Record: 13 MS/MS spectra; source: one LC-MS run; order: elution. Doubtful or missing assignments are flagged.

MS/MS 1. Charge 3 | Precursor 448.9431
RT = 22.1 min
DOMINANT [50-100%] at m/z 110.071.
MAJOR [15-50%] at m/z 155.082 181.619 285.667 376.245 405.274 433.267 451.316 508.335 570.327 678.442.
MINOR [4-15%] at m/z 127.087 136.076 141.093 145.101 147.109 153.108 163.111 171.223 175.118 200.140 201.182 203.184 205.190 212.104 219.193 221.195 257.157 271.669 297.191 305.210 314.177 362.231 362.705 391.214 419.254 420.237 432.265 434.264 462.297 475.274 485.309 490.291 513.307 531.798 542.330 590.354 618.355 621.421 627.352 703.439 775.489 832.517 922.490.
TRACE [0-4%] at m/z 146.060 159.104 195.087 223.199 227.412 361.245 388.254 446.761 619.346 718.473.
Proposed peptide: (itraq8)-AH(cam)GPGLK(itraq8) (low, 45%)
Measured neutral mass: 1343.807 Da
Labelled peaks:
451.316: y1
621.421: y3
718.473: y4
775.489: y5
388.254: y5++
376.245: b1
570.327: b2
285.667: b2++
627.352: b3
314.177: b3++
362.705: b4++
391.214: b5++
542.330: a2
212.104: int GPG
110.071: H immonium
305.210: cleaved tag

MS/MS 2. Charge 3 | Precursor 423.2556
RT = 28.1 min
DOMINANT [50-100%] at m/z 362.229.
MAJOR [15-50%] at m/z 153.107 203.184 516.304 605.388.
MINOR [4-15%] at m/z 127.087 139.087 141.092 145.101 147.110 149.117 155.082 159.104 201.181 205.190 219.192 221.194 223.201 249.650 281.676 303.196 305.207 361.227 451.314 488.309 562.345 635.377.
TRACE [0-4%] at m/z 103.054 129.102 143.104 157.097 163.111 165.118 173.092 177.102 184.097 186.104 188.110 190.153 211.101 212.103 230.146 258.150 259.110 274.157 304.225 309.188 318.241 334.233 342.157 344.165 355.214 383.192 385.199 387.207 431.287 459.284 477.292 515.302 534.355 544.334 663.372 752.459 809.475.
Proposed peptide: (itraq8)-GPGFAT(-h2o)K(itraq8) (fairly high, 90%)
Explained intensity: 47% | Measured neutral mass: 1266.745 Da
Labelled peaks:
451.314: y1
534.355: y2
605.388: y3
303.196: y3++
752.459: y4
809.475: y5
362.229: b1
459.284: b2
516.304: b3
663.372: b4
334.233: a1
431.287: a2
488.309: a3
635.377: a4
127.087: int PG-CO
155.082: int PG

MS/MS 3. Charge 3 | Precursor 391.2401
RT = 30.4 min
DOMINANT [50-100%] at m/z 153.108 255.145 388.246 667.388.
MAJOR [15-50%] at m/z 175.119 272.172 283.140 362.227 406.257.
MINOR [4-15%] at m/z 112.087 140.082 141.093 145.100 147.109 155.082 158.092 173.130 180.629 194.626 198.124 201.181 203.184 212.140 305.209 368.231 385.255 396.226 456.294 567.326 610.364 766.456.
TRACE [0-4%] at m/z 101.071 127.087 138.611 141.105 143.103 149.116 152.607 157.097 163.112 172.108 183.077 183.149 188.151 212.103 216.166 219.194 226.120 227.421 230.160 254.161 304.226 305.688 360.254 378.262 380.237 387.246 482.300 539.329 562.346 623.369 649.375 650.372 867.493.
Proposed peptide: (itraq8)-TVGAT(-h2o)ALPR (fairly high, 90%)
Explained intensity: 48% | From protein: T-complex protein 1 subunit theta (CCT8, A0A452F2N4) | Measured neutral mass: 1170.698 Da
Labelled peaks:
175.119: y1
272.172: y2
385.255: y3
456.294: y4
539.329: y5
610.364: y6
305.688: y6++
667.388: y7
766.456: y8
406.257: b1
562.346: b3
158.092: y1-NH3
254.161: y2-H2O
255.145: y2-NH3
368.231: y3-NH3
649.375: y7-H2O
378.262: a1
127.087: int AT(-h2o)-CO
155.082: int AT(-h2o)
157.097: int VG
212.103: int GAT(-h2o)
226.120: int AT(-h2o)A
283.140: int GAT(-h2o)A
112.087: R-NH3 immonium

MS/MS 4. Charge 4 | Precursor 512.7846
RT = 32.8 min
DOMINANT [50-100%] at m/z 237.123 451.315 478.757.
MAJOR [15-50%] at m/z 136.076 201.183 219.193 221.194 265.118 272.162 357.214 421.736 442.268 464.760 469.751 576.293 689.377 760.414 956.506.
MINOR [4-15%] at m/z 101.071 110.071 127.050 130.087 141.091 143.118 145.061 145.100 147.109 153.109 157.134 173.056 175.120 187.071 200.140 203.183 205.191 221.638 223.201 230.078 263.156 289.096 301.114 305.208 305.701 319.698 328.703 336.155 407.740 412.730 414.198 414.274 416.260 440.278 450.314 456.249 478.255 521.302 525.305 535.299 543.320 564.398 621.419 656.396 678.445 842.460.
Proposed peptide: (itraq8)-HTLGENIADN(deam)GGLK(itraq8) (fairly high, 90%)
Explained intensity: 53% | Measured neutral mass: 2047.109 Da
Labelled peaks:
451.315: y1
564.398: y2
621.419: y3
678.445: y4
442.268: b1
221.638: b1++
543.320: b2
272.162: b2++
656.396: b3
328.703: b3++
357.214: b4++
842.460: b5
421.736: b5++
956.506: b6
478.757: b6++
535.299: b7++
525.305: b2-H2O
263.156: b2-H2O++
319.698: b3-H2O++
412.730: b5-H2O++
469.751: b6-H2O++
414.274: a1
145.061: int N(deam)G-CO
173.056: int N(deam)G
187.071: int GE
230.078: int N(deam)GG
301.114: int GEN
414.198: int LGEN
110.071: H immonium
305.208: cleaved tag

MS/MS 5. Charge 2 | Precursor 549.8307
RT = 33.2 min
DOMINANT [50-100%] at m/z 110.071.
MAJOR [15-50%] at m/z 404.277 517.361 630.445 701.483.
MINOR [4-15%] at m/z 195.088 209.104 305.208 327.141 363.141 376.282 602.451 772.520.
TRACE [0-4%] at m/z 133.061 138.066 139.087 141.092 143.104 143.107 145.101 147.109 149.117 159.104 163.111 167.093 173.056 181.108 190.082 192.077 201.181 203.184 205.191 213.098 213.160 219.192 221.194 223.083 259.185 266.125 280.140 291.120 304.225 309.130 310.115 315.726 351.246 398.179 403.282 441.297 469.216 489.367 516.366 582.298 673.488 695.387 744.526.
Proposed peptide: (itraq8)-VLIAAHGN (high, 99%)
Explained intensity: 84% | Measured neutral mass: 1097.647 Da | Specificity: one end was not made by the enzyme
Labelled peaks:
133.061: y1
190.082: y2
327.141: y3
398.179: y4
469.216: y5
582.298: y6
695.387: y7
404.277: b1
517.361: b2
630.445: b3
701.483: b4
772.520: b5
173.056: y2-NH3
309.130: y3-H2O
310.115: y3-NH3
376.282: a1
489.367: a2
602.451: a3
673.488: a4
744.526: a5
167.093: int HG-CO
181.108: int AH-CO
195.088: int HG
209.104: int AH
266.125: int AHG
280.140: int AAH
110.071: H immonium

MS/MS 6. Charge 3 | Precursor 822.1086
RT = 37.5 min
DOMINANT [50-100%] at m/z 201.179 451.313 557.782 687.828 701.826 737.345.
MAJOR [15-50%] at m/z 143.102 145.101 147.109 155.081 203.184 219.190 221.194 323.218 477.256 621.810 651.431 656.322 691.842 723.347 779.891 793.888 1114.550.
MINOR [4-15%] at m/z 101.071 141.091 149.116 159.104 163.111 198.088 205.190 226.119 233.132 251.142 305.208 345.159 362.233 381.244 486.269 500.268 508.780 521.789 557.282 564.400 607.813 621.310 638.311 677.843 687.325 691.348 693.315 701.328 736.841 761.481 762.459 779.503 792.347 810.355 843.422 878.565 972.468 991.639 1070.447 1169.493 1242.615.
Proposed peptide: (itraq8)-GDPGYPGPS(-h2o)QC(cam)ALVQSIK(itraq8) (medium, 80%)
Measured neutral mass: 2463.304 Da
Labelled peaks:
451.313: y1
564.400: y2
651.431: y3
779.503: y4
878.565: y5
991.639: y6
362.233: b1
477.256: b2
1114.550: b9
1242.615: b10
761.481: y4-H2O
762.459: y4-NH3
381.244: y4-H2O++
101.071: Q immonium

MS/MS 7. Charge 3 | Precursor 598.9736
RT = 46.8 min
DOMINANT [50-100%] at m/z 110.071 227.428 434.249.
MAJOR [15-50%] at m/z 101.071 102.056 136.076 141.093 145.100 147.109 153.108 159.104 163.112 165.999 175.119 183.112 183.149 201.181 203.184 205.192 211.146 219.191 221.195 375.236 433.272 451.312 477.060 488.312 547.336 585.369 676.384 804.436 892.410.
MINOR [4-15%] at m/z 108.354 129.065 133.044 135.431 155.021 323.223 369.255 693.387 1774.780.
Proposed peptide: (itraq8)-ELEQMC(cam)NPIISR selected as M+1 (low, 50%); else (itraq8)-ELEQMC(cam)N(deam)PIISR (low, 45%)
The 1 Da shift has two readings: isotope or deamidation.
From protein: Heat shock 70 kDa protein 3 (hspA1A, J9QGI9) | Measured neutral mass: 1793.899 Da (M+1 peak)
Labelled peaks, assuming the first:
175.119: y1
375.236: y3
488.312: y4
585.369: y5
434.249: b1
547.336: b2
676.384: b3
804.436: b4
101.071: Q immonium
102.056: E immonium
133.044: C(cam) immonium

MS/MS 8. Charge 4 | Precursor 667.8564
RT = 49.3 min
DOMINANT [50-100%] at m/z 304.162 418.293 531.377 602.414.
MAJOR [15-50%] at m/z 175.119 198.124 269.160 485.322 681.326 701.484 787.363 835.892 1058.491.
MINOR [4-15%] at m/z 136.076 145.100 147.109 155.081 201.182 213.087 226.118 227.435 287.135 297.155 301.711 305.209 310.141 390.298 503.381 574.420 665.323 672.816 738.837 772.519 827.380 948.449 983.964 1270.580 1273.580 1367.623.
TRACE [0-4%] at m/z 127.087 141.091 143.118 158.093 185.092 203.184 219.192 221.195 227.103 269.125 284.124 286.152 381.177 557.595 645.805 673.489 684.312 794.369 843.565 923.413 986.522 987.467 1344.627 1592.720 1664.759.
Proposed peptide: unknown
Measured neutral mass: 2667.396 Da

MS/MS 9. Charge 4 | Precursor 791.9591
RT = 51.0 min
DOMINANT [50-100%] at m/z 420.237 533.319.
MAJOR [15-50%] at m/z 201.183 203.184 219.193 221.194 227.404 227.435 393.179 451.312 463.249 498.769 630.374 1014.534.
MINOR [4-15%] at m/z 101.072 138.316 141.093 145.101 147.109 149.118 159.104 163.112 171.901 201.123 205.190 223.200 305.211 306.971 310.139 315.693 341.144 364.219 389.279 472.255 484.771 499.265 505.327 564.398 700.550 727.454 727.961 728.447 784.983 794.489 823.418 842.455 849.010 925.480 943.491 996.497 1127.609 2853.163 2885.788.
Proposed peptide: (itraq8)-DLPPDTALLDLQN(deam)NK(itraq8)ITEIK(itraq8) (medium, 70%); else (itraq8)-DLPPDTALLDLQNN(deam)K(itraq8)ITEIK(itraq8) (very low, 20%)
The doubt is over which residue is modified.
Measured neutral mass: 3163.807 Da
Labelled peaks, assuming the first:
451.312: y1
564.398: y2
794.489: y4
727.454: y7++
784.983: y8++
849.010: y9++
420.237: b1
533.319: b2
630.374: b3
842.455: b5
943.491: b6
1014.534: b7
1127.609: b8
925.480: b6-H2O
505.327: a2
310.139: int PPD
101.072: Q immonium
305.211: cleaved tag
727.961: y7++ isotope

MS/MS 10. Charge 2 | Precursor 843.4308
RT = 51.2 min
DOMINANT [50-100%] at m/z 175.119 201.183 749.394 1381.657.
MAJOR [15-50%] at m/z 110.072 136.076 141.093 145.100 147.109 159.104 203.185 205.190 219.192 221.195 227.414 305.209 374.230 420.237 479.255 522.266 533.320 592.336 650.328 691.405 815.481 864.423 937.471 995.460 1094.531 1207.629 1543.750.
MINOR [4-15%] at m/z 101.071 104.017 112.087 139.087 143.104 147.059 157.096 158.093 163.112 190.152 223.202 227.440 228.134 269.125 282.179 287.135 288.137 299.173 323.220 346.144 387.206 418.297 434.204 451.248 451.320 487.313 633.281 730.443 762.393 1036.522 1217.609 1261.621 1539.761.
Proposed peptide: (itraq8)-C(pam)LVMDVQAFER (fairly high, 90%)
Explained intensity: 39% | Measured neutral mass: 1684.847 Da
Labelled peaks:
175.119: y1
522.266: y4
650.328: y5
749.394: y6
864.423: y7
995.460: y8
1094.531: y9
1207.629: y10
479.255: b1
592.336: b2
691.405: b3
937.471: b5
158.093: y1-NH3
287.135: y2-NH3
434.204: y3-NH3
1217.609: b8-H2O
299.173: int VQA
346.144: int VMD
101.071: Q immonium
112.087: R-NH3 immonium

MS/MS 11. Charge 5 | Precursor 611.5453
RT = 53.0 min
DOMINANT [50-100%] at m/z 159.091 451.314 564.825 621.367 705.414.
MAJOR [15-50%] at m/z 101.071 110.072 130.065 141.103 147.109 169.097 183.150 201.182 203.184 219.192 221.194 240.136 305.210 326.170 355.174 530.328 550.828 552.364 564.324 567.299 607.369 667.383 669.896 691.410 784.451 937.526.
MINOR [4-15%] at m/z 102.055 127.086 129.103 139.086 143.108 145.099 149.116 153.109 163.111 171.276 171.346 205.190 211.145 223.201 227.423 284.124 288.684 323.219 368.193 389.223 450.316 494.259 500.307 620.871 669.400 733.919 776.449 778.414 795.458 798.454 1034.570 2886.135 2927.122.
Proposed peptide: (itraq8)-FDK(itraq8)EIPAWVPLDPAAQN(deam)TK(itraq8) (high, 99%)
Explained intensity: 61% | Measured neutral mass: 3052.690 Da
Labelled peaks:
451.314: y1
552.364: y2
667.383: y3
795.458: y4
937.526: y6
1034.570: y7
567.299: b2
500.307: b3++
564.825: b4++
621.367: b5++
669.896: b6++
705.414: b7++
798.454: b8++
778.414: y4-NH3
389.223: y4-H2O++
141.103: int PA-CO
169.097: int PA
183.150: int IP-CO
211.145: int IP
284.124: int DPA
326.170: int PLD
355.174: int PAW
368.193: int PAAQ
494.259: int PLDPA
101.071: Q immonium
102.055: E immonium
159.091: W immonium
305.210: cleaved tag

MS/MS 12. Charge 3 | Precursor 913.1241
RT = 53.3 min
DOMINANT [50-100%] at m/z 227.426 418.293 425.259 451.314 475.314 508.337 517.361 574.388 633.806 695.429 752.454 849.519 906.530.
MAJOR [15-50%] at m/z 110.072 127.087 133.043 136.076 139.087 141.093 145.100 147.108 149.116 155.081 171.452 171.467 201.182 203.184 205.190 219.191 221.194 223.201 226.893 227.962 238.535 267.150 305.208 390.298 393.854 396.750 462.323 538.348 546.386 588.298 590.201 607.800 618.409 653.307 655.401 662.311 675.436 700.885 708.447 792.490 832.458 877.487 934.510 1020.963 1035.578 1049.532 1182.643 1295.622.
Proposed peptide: (itraq8)-LVTGSDDNC(cam)AAFFE(cam)GPPFK(itraq8) (very low, 35%); else (itraq8)-LVTGSD(cam)DNC(cam)AAFFEGPPFK(itraq8) (very low, 10%); else (itraq8)-LVTGSDD(cam)NC(cam)AAFFEGPPFK(itraq8) (very low, 5%)
The doubt is over which residue is modified.
Measured neutral mass: 2736.350 Da
Labelled peaks, assuming the first:
451.314: y1
695.429: y3
792.490: y4
396.750: y4++
849.519: y5
425.259: y5++
1035.578: y6
1182.643: y7
700.885: y9++
418.293: b1
517.361: b2
618.409: b3
675.436: b4
877.487: b6
390.298: a1
133.043: C(cam) immonium

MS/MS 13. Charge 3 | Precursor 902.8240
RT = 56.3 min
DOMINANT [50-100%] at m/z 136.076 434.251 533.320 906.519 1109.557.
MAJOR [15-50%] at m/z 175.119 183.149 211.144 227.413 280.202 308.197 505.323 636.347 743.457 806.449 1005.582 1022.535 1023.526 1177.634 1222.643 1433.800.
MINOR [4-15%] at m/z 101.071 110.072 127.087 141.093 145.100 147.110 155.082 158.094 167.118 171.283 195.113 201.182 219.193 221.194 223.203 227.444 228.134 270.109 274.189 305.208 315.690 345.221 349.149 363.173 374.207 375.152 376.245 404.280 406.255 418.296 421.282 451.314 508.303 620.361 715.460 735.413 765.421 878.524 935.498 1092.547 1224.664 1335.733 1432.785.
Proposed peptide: (itraq8)-EVPLYVN(deam)GPPIISSEAVQYAVR (fairly high, 90%)
Explained intensity: 80% | Measured neutral mass: 2705.450 Da
Labelled peaks:
175.119: y1
274.189: y2
345.221: y3
636.347: y5
735.413: y6
806.449: y7
935.498: y8
1022.535: y9
1109.557: y10
1222.643: y11
1335.733: y12
1432.785: y13
765.421: y14++
434.251: b1
533.320: b2
743.457: b4
906.519: b5
1005.582: b6
1177.634: b8
158.094: y1-NH3
1092.547: y10-NH3
406.255: a1
505.323: a2
715.460: a4
878.524: a5
127.087: int GP-CO
155.082: int GP
167.118: int PP-CO
183.149: int PL-CO
195.113: int PP
211.144: int PL
228.134: int VQ
270.109: int N(deam)GP
308.197: int PPI
374.207: int PLY
375.152: int SSEA
421.282: int PPII
101.071: Q immonium
136.076: Y immonium
1433.800: y13 isotope

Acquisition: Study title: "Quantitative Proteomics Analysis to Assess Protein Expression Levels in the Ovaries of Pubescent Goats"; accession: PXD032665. The sample originates from Capra hircus. The study compares ovarian protein abundance between prepubertal and pubertal goats of an indigenous breed to find proteins linked to puberty onset. Left ovaries from three prepubertal and three pubertal goats were labelled with iTRAQ, pooled and analysed together by LC-MS/MS. Recorded for this sample: strain: Anhui white goat; material: ovary; itraq mix: prepubertal and pubertal ovaries. The enzyme used for digestion was trypsin. Which instrument? Q Exactive HF.